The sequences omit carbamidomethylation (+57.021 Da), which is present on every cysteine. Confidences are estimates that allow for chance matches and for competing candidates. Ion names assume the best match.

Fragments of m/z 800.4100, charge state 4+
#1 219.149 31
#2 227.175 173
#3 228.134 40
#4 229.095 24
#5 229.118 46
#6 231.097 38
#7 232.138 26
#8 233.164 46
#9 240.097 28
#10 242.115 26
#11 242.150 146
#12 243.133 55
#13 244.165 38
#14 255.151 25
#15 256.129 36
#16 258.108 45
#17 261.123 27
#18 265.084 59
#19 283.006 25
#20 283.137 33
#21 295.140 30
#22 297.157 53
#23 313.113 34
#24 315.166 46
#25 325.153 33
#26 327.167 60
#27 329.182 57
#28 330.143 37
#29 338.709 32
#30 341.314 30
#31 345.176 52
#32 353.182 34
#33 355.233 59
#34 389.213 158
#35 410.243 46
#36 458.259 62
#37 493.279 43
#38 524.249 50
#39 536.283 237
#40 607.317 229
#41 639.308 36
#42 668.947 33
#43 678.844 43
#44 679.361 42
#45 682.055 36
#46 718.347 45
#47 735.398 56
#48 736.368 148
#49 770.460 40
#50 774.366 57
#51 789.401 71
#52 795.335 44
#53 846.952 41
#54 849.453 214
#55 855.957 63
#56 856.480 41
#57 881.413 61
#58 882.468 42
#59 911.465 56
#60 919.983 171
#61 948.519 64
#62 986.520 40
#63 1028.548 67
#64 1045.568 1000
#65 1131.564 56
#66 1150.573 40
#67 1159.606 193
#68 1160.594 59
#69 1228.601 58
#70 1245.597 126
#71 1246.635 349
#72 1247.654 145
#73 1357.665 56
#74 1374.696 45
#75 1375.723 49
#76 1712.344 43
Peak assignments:
* 389.21 = y4
* 536.28 = y5 +F
* 607.32 = y6 +A
* 736.37 = y7 +E
* 849.45 = y8 +L
* 948.52 = y9 +V
* 1045.57 = y10 +P
* 1159.61 = y11 +N
* 1246.64 = y12 +S
* 1374.70 = y13 +Q
* 315.17 = y3-NH3
* 718.35 = y7-H2O
* 1028.55 = y10-NH3
* 1357.67 = y13-NH3
* 678.84 = y13-H2O 2+
* 735.40 = y14-H2O 2+
* 855.96 = y16-H2O 2+
* 227.18 = internal LL
* 228.13 = internal QV
* 229.12 = internal EV
* 240.10 = internal EQ-H2O
* 242.15 = internal QL
* 243.13 = internal LE
* 258.11 = internal EQ
* 329.18 = internal LQS
* 330.14 = internal QSN
* 355.23 = internal QLL
Best match: AVCGKGAEVNQVKEQLLQSNPVLEAFGNAK (confidence 90%)
Elemental formula: C138H228N40O45S | Theoretical neutral mass: 3197.6503 Da | Explained intensity: 61% | Cleavages seen: 10 of 29 | Residues whose order the peaks leave open: A1-L17, G27-K30

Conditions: In terms of species, the sample is from Homo sapiens. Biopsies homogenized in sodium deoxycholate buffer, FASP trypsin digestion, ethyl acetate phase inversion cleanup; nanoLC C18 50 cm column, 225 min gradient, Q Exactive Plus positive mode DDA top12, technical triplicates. The sample: material: colon mucosa biopsy (sigmoid); clinical group: healthy control; method: nanoLC C18, Q Exactive Plus, positive DDA, label-free. Frag. method: HCD.